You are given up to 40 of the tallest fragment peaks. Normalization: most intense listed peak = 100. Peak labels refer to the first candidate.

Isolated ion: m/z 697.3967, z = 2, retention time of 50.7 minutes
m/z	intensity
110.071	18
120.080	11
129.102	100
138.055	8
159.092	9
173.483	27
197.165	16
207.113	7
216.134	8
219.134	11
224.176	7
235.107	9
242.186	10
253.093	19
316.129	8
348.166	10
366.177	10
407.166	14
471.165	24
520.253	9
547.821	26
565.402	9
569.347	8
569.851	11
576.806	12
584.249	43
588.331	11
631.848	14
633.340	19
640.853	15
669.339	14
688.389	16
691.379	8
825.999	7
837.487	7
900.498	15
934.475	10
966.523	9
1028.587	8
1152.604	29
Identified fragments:
* 120.08 = immonium F
* 159.09 = immonium W
* 219.13 = y2
* 224.18 = b2-H2O
* 242.19 = b2
* 576.81 = y9²⁺
* 588.33 = b9²⁺
* 631.85 = b10²⁺
* 688.39 = prec-H2O²⁺
* 837.49 = y7
* 900.50 = b7
* 966.52 = y8
* 1028.59 = b8
* 1152.60 = y9
Call: KIWEQSKKFSL, 99%
Modified residues: none; Formula: C66H104N16O17; Theoretical neutral mass: 1392.7765 Da; Explained intensity: 27%; Bond coverage: 7 of 10; Observed mass: 1392.779 Da; Stretches of unproven order: K1-I2, Q5-K7

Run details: Organism of origin: Homo sapiens. Experimental condition: run type: fraction series; strain: SK-N-MC expressing HLA-A*02:01; material: cells; health: Ewing sarcoma; treatment: interferon gamma; dose: 100 IU/mL; time: 24 h; extract: HLA class I peptides (bb7.2 immunoprecipitation); fraction: 1. The peptides went into the measurement without being digested by a protease. Acquired on Orbitrap Fusion with HCD.